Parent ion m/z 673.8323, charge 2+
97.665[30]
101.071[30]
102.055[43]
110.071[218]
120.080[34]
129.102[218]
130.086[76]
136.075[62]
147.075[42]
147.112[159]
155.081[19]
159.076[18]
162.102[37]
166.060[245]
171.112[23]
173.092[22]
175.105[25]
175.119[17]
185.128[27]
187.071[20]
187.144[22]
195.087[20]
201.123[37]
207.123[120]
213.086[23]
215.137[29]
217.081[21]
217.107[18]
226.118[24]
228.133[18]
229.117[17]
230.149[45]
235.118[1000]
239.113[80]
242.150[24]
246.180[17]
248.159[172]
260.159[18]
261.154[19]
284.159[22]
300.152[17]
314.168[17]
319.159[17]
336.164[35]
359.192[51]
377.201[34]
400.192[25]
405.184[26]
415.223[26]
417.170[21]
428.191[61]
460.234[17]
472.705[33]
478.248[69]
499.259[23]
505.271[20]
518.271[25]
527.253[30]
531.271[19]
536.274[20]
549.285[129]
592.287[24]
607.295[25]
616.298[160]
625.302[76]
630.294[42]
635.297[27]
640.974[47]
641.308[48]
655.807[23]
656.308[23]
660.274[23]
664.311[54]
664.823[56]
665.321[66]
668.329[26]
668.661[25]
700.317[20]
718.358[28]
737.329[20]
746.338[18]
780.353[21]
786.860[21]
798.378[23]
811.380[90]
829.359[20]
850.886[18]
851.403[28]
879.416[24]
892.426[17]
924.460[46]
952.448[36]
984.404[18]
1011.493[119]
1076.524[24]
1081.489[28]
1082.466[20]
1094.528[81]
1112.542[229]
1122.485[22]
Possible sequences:
#1 PHTSIFDATETK (99%)
Theoretical neutral mass: 1345.6514 Da
Error: -1.0 ppm
Intensity explained: 68%
Bonds covered: 11 of 11
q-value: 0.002
Stretches of unproven order: none
Identified fragments: 102.055 immonium E | 110.071 immonium H | 120.080 immonium F | 129.102 y1-18 | 130.086 y1-17 | 147.112 y1 | 155.081 AT-18 internal | 159.076 DA-28 internal | 173.092 AT internal | 187.071 DA internal | 201.123 SI internal | 207.123 a2 | 217.107 b2-18 | 230.149 y2-18 | 235.118 b2 | 239.113 HT internal | 248.159 y2 | 336.164 b3 | 359.192 y3-18 | 377.201 y3 | 405.184 b4-18 | 460.234 y4-18 | 478.248 y4 | 518.271 b5-18 | 531.271 y5-18 | 549.285 y5 | 616.298 y11-18(2+) | 625.302 y11(2+) | 664.311 y6 | 664.823 prec-18(2+) | 665.321 prec-17(2+) | 798.378 b7 | 811.380 y7 | 851.403 b8-18 | 924.460 y8 | 952.448 b9-18 | 1011.493 y9 | 1081.489 b10-18 | 1094.528 y10-18 | 1112.542 y10

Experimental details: Recorded for this sample: organism: Homo sapiens; material: dental calculus (archaeological). For digestion, trypsin was used. Data were collected with HCD fragmentation on Q Exactive Plus.